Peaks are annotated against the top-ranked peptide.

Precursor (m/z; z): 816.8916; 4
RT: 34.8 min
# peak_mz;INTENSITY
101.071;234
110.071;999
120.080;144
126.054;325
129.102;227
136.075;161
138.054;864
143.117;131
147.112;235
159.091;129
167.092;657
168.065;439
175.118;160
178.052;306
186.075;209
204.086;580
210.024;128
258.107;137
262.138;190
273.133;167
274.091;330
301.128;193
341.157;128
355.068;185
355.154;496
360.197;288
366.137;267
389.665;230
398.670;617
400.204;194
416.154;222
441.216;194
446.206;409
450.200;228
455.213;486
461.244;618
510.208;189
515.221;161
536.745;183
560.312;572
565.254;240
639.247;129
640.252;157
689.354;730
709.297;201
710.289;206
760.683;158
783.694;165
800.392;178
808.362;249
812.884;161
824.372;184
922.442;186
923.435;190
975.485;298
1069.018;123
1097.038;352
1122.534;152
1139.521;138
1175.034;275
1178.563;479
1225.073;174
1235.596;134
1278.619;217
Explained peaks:
| m/z | ion |
|---|---|
| 175.118 | y1 +R |
| 360.197 | y3 +GQ |
| 461.244 | y4 +T |
| 560.312 | y5 +V |
| 689.354 | y6 +E |
| 975.485 | y17++ |
| 1097.038 | y19++ +GW |
| 1178.563 | y20++ +Y |
| 1278.619 | y22++ +SL |
| 301.128 | b2 +HY |
| 416.154 | b3 +D |
| 515.221 | b4 +V |
| 709.297 | b5 +H[Carbamidomethyl] |
| 355.154 | b5++ |
| 398.670 | b6++ +S |
| 455.213 | b7++ +L |
| 536.745 | b8++ +Y |
| 565.254 | b9++ +G |
| 1139.521 | b18++ |
| 1175.034 | b19++ +A |
| 783.694 | b19+++ |
| 800.392 | y7-NH3 |
| 400.204 | y7-H2O++ |
| 389.665 | b6-H2O++ |
| 446.206 | b7-H2O++ |
| 273.133 | a2 |
| 258.107 | internal QE |
| 101.071 | Q immonium |
| 110.071 | H immonium |
| 136.075 | Y immonium |
| 159.091 | W immonium |
Best match: HYDVH[Carbamidomethyl]SLYGWSQTRPTYEAVQEVTGQR - good, 90%
Error: -0.3 ppm; Matched intensity: 55%; Bond coverage: 16 of 26; Measured neutral mass: 3263.537 Da; Order not shown by the fragments: H1-Y2, S11-E18, V20-Q21, G25-Q26

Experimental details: The origin of the sample is Equus caballus. Conditions of this sample: material: pregnant mare serum gonadotropin product; product: company A. Digestion protease: trypsin. Data acquired on Q Exactive.